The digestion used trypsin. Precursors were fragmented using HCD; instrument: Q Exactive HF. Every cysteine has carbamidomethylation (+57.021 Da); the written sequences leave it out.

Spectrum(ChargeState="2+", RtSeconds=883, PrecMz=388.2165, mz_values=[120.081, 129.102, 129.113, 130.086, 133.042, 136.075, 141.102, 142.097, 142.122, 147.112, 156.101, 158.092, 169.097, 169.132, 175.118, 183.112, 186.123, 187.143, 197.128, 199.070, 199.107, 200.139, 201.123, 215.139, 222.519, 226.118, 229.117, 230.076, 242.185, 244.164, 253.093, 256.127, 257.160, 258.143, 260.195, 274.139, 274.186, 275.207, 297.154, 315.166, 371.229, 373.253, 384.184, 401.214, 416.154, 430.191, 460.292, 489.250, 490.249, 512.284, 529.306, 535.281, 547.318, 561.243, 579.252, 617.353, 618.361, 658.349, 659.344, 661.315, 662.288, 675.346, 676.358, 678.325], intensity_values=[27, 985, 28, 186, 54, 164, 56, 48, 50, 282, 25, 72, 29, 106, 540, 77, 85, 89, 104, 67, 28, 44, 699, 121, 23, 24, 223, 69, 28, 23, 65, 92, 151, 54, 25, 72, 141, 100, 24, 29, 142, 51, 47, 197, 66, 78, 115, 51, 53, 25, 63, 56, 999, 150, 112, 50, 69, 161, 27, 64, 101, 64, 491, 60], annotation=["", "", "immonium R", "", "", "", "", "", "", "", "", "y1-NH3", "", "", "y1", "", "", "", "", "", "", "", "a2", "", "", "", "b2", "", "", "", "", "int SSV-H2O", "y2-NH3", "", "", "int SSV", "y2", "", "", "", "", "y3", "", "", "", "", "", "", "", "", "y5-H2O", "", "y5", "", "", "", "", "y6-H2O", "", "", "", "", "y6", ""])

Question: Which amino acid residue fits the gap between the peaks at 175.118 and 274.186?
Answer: The distance between the peaks is 99.068, which fits the residue mass of valine (V), 99.068.

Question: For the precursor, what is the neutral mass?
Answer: That works out to 774.418 Da: (m/z − 1.00728) × 2.

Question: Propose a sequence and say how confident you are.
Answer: VESSVVR - 99%

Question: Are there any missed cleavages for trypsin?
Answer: No.

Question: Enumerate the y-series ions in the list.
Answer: y1, y2, y3, y5 and y6.

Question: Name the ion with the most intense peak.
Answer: m/z 547.318 is assigned as y5, that is, the last 5 residues (SSVVR), charge 1+.